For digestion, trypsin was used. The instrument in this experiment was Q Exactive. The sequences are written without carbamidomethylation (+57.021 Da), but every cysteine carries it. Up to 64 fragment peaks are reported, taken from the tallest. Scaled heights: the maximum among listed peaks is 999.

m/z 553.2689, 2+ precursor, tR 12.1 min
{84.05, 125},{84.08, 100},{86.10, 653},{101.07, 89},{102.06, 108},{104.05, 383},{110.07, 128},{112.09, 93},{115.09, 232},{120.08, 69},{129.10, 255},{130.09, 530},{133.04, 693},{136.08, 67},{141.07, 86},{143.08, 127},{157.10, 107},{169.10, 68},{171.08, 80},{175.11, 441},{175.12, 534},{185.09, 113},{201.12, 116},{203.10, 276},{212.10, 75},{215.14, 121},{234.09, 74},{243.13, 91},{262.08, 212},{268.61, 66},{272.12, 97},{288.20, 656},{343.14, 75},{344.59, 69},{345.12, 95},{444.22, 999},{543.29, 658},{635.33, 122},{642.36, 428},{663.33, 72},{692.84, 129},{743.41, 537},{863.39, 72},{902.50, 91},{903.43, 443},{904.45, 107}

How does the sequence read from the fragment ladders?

The precursor ion at m/z 553.2689 carries charge 2+, so its neutral mass is 1104.523 Da.

y ladder, read from the C-terminal end, beginning with water plus a proton (19.018):
y1 175.12: +156.10 = R
y(n) 444.22: +269.10 = an unassigned stretch
y(n) 543.29: +99.07 = V
y(n) 642.36: +99.07 = V
y(n) 743.41: +101.05 = T
y(n) 903.43: +160.02 = C(+57.02)
Taking the last y ion from MH+ leaves 202.10 = perhaps T + T

What the steps support is [202.10 Da]CTVV[269.10 Da]R; they leave the rest open.

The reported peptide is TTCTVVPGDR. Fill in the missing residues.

- TT: calculated 202.095, observed 202.10
- PGD: calculated 269.101, observed 269.10
The whole peptide comes to 1104.523 Da, against 1104.523 measured.

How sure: almost certain, 99%
Matched peaks:
mz,ion
112.09,imm R-NH3
133.04,imm C(cam)
175.11,a2+
175.12,y1+
185.09,b2-H2O+
201.12,internal TV
203.10,b2+
234.09,internal TC-CO
262.08,internal TC
345.12,b3-H2O+
444.22,y4+
543.29,y5+
642.36,y6+
743.41,y7+
903.43,y8+